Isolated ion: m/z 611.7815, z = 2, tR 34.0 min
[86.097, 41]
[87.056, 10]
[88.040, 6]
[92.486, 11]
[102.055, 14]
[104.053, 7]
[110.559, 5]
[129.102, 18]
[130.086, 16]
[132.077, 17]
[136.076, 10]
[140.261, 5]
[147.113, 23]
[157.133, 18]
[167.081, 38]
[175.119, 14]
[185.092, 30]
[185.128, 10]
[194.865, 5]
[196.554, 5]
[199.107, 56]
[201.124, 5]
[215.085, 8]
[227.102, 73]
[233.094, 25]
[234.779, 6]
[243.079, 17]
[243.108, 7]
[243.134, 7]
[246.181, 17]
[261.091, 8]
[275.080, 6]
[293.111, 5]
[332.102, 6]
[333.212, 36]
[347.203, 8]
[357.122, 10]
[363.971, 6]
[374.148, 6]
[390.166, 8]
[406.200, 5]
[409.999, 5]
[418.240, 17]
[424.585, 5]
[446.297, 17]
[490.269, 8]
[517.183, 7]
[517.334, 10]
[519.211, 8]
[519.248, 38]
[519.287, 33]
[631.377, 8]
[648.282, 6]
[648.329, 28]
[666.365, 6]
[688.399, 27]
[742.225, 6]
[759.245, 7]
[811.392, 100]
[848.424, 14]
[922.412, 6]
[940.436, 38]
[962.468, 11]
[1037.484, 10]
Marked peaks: 147.113 (y1+); 246.181 (y2+); 333.212 (y3+); 446.297 (y4+); 517.334 (y5+); 631.377 (y6+); 688.399 (y7+); 848.424 (y8+); 962.468 (y9+); 261.091 (b2+); 129.102 (y1-H2O+); 130.086 (y1-NH3+); 243.079 (b2-H2O+); 357.122 (b3-H2O+); 102.055 (a1+); 233.094 (a2+); 243.108 (internal-GNA); 332.102 (internal-NC(+57.02)G); 86.097 (imm L/I); 87.056 (imm N); 104.053 (imm M)
Hits:
1. EMNC(+57.02)GNALSVK (confidence 99%)
Molecular formula: C48H83N15O18S2 | Calculated mass: 1221.5482 Da | Intensity explained: 33% | Cleavages seen: 9 of 10 | Measured neutral mass: 1221.548 Da
Probably co-isolated: LAPEYETAATR (2+, m/z 611.31): 175.119 (y1+); 185.128 (b2+); 347.203 (y3+); 418.240 (y4+); 519.287 (y5+); 648.329 (y6+); 811.392 (y7+); 940.436 (y8+); 1037.484 (y9+)

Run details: Biological source: Sparus aurata. Sample conditions: material: liver; trial: hypoxia; time: 48 h. The enzyme used for digestion was trypsin. MS used: Q Exactive.